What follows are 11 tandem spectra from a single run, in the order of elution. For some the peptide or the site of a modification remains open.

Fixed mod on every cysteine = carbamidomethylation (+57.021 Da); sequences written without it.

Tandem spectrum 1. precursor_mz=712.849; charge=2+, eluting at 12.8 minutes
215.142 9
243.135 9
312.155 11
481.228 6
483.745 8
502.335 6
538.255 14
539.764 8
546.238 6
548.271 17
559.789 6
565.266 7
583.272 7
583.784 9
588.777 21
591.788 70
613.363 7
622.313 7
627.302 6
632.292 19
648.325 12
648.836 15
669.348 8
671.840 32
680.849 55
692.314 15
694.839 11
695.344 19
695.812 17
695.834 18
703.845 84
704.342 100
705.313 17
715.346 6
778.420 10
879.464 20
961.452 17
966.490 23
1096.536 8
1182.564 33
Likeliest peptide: EISESTM[Oxidation]ENLKK
Confidence: near certain, 99%
Fragment ions:
502.335: y4
778.420: y6
879.464: y7
966.490: y8
483.745: y8++
548.271: y9++
1182.564: y10
591.788: y10++
648.325: y11++
243.135: b2
546.238: b5
613.363: y5-H2O
539.764: y9-NH3++
559.789: y10-CH4SO++
583.272: y10-NH3++
312.155: b3-H2O
215.142: a2
680.849: precursor-CH4SO++
703.845: precursor-H2O++
704.342: precursor-NH3++

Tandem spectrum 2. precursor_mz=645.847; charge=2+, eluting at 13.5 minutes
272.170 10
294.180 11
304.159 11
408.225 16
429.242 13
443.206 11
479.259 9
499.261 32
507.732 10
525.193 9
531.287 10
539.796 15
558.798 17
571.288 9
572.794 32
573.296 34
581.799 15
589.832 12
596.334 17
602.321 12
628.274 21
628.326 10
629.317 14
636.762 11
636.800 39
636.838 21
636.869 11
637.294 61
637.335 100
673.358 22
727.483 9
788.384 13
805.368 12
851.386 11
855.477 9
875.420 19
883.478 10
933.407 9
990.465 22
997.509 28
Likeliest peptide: KNRGDQLANFK
Confidence: near certain, 99%
Fragment ions:
294.180: y2
408.225: y3
479.259: y4
581.799: y10++
571.288: b5
883.478: b8
997.509: b9
499.261: b9++
572.794: b10++
875.420: y8-NH3
855.477: a8
636.838: precursor-H2O++
637.335: precursor-NH3++
573.296: b10++ isotope
Apparently also in the isolation window: VNSNSDAANLER (2+, m/z 645.31): y2 304.159, y4 531.287, y5 602.321, y6 673.358, y7 788.384

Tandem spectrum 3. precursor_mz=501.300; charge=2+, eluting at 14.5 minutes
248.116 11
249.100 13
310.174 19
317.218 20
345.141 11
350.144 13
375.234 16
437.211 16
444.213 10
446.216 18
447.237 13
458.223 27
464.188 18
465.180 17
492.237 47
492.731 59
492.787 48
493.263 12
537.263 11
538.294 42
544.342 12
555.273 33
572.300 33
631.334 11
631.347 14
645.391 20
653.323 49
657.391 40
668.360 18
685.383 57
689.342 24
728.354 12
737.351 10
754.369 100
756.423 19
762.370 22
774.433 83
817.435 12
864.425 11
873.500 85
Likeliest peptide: KVETNIIGK
Confidence: very likely, 90%
Fragment ions:
317.218: y3
544.342: y5
645.391: y6
774.433: y7
873.500: y8
572.300: b5
685.383: b6
756.423: y7-H2O
555.273: b5-NH3
668.360: b6-NH3
657.391: a6
492.787: precursor-NH3++
345.141: int ETN
458.223: int ETNI

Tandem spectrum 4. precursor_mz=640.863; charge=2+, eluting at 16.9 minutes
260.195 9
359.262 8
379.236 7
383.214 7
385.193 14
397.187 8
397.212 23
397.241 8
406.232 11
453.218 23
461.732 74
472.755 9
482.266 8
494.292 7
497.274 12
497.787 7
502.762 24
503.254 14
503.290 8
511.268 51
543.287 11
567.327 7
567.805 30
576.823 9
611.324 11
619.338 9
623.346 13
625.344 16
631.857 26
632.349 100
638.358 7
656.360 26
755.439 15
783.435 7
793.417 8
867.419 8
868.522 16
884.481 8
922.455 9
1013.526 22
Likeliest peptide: FGAHLVIHSATK
Confidence: very likely, 90%
Fragment ions:
406.232: y4
543.287: y5
755.439: y7
868.522: y8
503.290: y9++
567.327: y11++
625.344: b6
567.805: b11++
638.358: y6-H2O
494.292: y9-H2O++
472.755: b9-H2O++
631.857: precursor-H2O++
632.349: precursor-NH3++

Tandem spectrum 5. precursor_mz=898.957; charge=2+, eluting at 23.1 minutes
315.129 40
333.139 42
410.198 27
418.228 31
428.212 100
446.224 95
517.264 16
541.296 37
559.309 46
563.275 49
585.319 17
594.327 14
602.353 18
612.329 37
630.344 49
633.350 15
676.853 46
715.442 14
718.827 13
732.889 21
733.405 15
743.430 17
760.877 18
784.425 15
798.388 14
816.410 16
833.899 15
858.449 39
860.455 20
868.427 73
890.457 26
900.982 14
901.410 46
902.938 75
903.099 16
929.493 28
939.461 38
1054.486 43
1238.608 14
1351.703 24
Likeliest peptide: SGSTIIAIDAPAHGQSSGK
Confidence: toss-up, 45%
Alternative assignments: SGSTIIALDAPAHGQSSGK (toss-up, 45%)
I/L variants: identical fragment masses.
Fragment ions under the best match:
563.275: y6
868.427: y9
939.461: y10
1054.486: y11
1238.608: y13
1351.703: y14
732.889: y15++
333.139: b4
446.224: b5
559.309: b6
630.344: b7
743.430: b8
858.449: b9
929.493: b10
315.129: b4-H2O
428.212: b5-H2O
541.296: b6-H2O
612.329: b7-H2O
418.228: a5
602.353: a7
890.457: precursor-NH3++

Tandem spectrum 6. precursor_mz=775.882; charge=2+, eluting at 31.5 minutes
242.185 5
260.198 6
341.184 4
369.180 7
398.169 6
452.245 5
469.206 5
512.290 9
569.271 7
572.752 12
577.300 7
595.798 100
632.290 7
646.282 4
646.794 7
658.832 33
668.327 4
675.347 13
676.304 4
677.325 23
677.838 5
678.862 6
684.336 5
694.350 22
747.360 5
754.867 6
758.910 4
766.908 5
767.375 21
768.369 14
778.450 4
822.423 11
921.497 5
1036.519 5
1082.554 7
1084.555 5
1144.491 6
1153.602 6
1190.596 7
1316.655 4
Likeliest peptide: YAYANFREEFIK
Confidence: near certain, 99%
Fragment ions:
260.198: y2
1082.554: y8
1153.602: y9
577.300: y9++
1316.655: y10
658.832: y10++
694.350: y11++
398.169: b3
469.206: b4
1144.491: b9
572.752: b9++
646.282: b10++
242.185: y2-H2O
767.375: precursor-NH3++

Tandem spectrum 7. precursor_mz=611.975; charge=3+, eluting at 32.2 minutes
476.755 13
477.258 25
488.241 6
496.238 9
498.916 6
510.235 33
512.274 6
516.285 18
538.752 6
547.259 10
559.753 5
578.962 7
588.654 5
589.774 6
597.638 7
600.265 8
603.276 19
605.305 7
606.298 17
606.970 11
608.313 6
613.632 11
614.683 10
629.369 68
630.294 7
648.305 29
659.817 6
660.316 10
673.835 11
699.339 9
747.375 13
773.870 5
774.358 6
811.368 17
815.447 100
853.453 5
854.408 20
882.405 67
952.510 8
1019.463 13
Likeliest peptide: RFENTYAHWLNNIR
Confidence: near certain, 99%
Fragment ions:
516.285: y4
629.369: y5
815.447: y6
952.510: y7
476.755: y7++
512.274: y8++
547.259: b4
648.305: b5
811.368: b6
882.405: b7
1019.463: b8
510.235: b8++
603.276: b9++
659.817: b10++
630.294: b5-H2O
854.408: a7
606.298: precursor-NH3+++
660.316: b10++ isotope

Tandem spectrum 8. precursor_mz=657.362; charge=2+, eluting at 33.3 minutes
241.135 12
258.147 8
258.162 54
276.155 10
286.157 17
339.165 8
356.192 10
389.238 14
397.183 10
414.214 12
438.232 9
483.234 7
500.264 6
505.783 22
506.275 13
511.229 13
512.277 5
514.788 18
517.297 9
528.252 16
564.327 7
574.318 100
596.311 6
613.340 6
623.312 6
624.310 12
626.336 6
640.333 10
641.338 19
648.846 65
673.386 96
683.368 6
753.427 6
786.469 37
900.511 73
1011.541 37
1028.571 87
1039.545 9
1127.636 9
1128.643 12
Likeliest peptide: WVQNIVGQIEK
Confidence: near certain, 99%
Fragment ions:
276.155: y2
389.238: y3
517.297: y4
574.318: y5
673.386: y6
786.469: y7
900.511: y8
1028.571: y9
514.788: y9++
1127.636: y10
564.327: y10++
286.157: b2
414.214: b3
528.252: b4
641.338: b5
258.147: y2-H2O
1011.541: y9-NH3
505.783: y9-H2O++
506.275: y9-NH3++
397.183: b3-NH3
511.229: b4-NH3
624.310: b5-NH3
258.162: a2
500.264: a4
613.340: a5
648.846: precursor-NH3++
356.192: int QNI
1128.643: y10 isotope

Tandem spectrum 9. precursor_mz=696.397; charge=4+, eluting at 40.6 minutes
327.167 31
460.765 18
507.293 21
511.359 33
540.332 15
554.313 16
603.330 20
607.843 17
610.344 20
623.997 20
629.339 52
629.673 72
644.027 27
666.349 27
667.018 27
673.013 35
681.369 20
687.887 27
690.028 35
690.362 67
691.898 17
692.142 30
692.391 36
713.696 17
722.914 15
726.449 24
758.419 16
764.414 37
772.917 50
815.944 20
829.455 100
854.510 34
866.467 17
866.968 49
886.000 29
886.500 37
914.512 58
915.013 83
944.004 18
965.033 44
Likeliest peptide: KIGIVTNQTGILSDKTHLVDFLLEK
Confidence: very likely, 90%
Fragment ions:
764.414: y6
607.843: y10++
772.917: y13++
829.455: y14++
886.000: y15++
914.512: y16++
965.033: y17++
511.359: b5
726.449: b7
854.510: b8
691.898: precursor-H2O++++
692.142: precursor-NH3++++
692.391: precursor-NH3++++ isotope
886.500: y15++ isotope
915.013: y16++ isotope

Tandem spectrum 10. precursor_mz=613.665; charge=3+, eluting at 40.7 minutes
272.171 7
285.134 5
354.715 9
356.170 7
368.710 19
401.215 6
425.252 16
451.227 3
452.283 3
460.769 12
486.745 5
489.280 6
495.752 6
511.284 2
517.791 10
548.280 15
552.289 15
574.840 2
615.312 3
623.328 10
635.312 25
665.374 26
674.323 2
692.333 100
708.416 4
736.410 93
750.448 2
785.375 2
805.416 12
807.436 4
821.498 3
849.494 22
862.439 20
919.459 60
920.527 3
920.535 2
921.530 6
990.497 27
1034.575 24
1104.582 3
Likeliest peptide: FHAPVIAIAGGLGSFEPR
Confidence: near certain, 99%
Fragment ions:
272.171: y2
401.215: y3
548.280: y4
635.312: y5
692.333: y6
805.416: y7
862.439: y8
919.459: y9
990.497: y10
495.752: y10++
285.134: b2
356.170: b3
552.289: b5
665.374: b6
736.410: b7
368.710: b7++
849.494: b8
425.252: b8++
920.535: b9
460.769: b9++
489.280: b10++
1034.575: b11
517.791: b11++
674.323: y6-H2O
451.227: y9-H2O++
486.745: y10-H2O++
708.416: a7
821.498: a8

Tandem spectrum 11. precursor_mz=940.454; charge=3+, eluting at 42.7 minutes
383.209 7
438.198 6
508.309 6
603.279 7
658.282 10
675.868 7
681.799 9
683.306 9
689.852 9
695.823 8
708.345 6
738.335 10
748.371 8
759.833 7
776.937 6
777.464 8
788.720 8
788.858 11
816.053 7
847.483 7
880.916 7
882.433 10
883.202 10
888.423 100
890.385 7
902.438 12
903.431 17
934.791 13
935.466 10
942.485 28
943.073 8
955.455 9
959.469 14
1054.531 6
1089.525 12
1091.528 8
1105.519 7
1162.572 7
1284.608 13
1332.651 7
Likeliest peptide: GVPSDWATHMIGHELTALYEIDHAR
Confidence: toss-up, 60%
Fragment ions:
383.209: y3
903.431: y7
1089.525: y19++
759.833: b14++
438.198: b5-H2O

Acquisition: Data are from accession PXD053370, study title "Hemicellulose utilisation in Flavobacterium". Sample organism: Flavobacterium sp. F52. Sample details: strain: DSM2064 (UW101); material: whole cells; medium: minimal A medium with glucose. Proteins were cut into peptides with trypsin. Which instrument? Orbitrap Fusion.